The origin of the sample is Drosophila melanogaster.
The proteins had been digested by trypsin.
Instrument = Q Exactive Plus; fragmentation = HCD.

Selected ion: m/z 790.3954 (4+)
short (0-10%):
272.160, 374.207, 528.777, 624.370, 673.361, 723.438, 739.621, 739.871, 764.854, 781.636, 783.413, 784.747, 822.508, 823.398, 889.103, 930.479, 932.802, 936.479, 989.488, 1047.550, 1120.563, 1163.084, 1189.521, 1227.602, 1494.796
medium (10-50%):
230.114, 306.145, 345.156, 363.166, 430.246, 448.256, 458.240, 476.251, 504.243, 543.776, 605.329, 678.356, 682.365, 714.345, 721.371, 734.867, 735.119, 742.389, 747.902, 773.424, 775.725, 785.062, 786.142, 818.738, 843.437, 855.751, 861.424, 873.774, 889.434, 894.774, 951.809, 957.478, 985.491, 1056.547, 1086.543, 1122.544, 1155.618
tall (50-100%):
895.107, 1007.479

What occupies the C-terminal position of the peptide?
R, arginine.

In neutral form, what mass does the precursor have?
3157.552 Da, i.e. (m/z − 1.00728) × 4.

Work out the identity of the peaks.
230.11	int(TQ)
272.16	int(TGI)
306.15	b3
345.16	b4-H2O
363.17	b4
448.26	a5
458.24	b5-H2O
476.25	b5
528.78	y9^2
605.33	y5
678.36	y17^3
721.37	y18^3
742.39	y6
747.90	y13^2
775.73	y19^3
786.14	prec-NH3^4
818.74	y20^3
843.44	y7
861.42	y21^3
895.11	y22^3
932.80	y23^3
951.81	y24^3
957.48	y8
985.49	y25^3
1056.55	y9
1155.62	y10
1163.08	y19^2
1227.60	y20^2
1494.80	y13

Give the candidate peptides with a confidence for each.
GFTGITQEYER[+10.0083]PQM[+15.9949]PELVVNTHGYTVR[+10.0083] - near certain, 99%

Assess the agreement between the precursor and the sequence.
The computed m/z is 790.3924; the error is therefore +3.8 ppm.